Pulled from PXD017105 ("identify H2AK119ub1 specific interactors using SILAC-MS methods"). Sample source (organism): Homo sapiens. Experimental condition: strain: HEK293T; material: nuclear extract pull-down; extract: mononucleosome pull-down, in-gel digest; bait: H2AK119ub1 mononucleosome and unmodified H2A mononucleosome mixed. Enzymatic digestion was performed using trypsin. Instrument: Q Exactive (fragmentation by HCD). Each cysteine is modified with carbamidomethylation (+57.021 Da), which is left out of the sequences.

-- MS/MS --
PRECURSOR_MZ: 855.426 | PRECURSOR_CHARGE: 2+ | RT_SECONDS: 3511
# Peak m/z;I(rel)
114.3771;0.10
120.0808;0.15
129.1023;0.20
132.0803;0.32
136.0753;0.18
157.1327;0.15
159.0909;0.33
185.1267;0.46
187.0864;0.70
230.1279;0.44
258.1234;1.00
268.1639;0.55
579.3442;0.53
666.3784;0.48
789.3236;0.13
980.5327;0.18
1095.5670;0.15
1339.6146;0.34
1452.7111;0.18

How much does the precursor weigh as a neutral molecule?
The neutral mass is 1708.837 Da, from (m/z − 1.00728) × 2.

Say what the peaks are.
  185.1267 y1 +R[Label:13C(6)15N(4)]
  579.3442 y5
  666.3784 y6 +S
  980.5327 y9 +SNL
  1095.5670 y10 +D
  1339.6146 y12 +DE
  1452.7111 y13 +L
  258.1234 b2 +AW
  230.1279 a2
  159.0909 imm W

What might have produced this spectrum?
AWLDEDSNLSPSPLR[Label:13C(6)15N(4)]
Conf.: near certain

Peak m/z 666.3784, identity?
The identity of the m/z 666.3784 peak is y6: the last 6 residues (SPSPLR), charge 1+.

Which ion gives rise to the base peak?
The peak at m/z 258.1234 is the ion b2, which here means the first 2 residues (AW), charge 1+.

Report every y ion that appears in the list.
y1, y5, y6, y9, y10, y12 and y13.

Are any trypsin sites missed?
None were missed.